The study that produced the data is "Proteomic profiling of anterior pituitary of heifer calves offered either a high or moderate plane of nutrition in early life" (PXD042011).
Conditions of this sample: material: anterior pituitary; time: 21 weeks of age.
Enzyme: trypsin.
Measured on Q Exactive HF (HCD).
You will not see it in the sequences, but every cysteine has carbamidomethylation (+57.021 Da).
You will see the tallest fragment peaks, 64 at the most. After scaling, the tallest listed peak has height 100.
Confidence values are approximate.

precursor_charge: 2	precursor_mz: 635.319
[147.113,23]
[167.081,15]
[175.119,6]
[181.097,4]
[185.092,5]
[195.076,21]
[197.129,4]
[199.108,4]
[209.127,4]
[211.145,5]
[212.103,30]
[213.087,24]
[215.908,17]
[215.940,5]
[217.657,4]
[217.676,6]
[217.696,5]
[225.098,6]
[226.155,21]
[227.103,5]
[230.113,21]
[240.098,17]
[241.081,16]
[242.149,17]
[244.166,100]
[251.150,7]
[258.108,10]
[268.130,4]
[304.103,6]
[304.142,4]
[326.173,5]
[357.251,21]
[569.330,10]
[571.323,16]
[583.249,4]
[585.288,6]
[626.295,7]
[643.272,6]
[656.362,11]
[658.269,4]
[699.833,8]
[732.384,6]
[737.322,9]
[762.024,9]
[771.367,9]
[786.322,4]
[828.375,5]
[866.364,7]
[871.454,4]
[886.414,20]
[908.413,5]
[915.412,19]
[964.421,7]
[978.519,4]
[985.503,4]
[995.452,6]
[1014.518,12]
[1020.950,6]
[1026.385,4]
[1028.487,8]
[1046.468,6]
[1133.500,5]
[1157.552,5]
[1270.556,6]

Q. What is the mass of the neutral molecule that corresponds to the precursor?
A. 1268.623 Da; that is (m/z − 1.00728) times 2.

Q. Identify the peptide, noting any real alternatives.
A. GALLSENPDEPK - secure

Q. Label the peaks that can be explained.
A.
ion	m/z
y1	147.113
y2-H2O	226.155
b3	242.149
y2	244.166
y5	585.288
y7	828.375
y8	915.412
y9	1028.487

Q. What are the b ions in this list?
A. b3.